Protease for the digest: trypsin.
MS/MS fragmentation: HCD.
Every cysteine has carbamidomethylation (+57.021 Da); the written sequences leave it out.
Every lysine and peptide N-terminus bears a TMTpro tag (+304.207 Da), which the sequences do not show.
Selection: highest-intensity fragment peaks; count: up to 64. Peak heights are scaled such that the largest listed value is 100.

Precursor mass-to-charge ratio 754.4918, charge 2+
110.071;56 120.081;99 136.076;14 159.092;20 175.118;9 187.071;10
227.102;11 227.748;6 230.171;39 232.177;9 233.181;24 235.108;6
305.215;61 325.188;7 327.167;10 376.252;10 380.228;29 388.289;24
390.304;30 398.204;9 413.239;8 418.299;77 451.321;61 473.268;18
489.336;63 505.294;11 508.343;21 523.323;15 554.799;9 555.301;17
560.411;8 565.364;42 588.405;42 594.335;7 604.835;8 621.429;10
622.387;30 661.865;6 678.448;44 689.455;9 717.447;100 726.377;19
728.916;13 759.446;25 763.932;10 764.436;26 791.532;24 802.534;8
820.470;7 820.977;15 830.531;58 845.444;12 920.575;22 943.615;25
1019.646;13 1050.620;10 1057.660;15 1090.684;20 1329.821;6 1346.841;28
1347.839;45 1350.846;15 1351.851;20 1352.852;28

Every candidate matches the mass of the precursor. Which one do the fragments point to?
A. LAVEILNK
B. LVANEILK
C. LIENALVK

LAVEILNK, choice A. b and y ion matches: 14 for A, 6 for B and 4 for C.

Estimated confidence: 99%
Fragment annotation: 717.447 b4, 418.299 b1, 489.336 b2, 305.215 tag ion, 451.321 y1, 830.531 b5, 678.448 y3, 565.364 y2, 588.405 b3, 390.304 a1, 943.615 b6, 791.532 y4, 920.575 y5, 1090.684 y7, 1057.660 b7, 1019.646 y6, 689.455 a4, 802.534 a5, 413.239 AVEI internal, 560.411 a3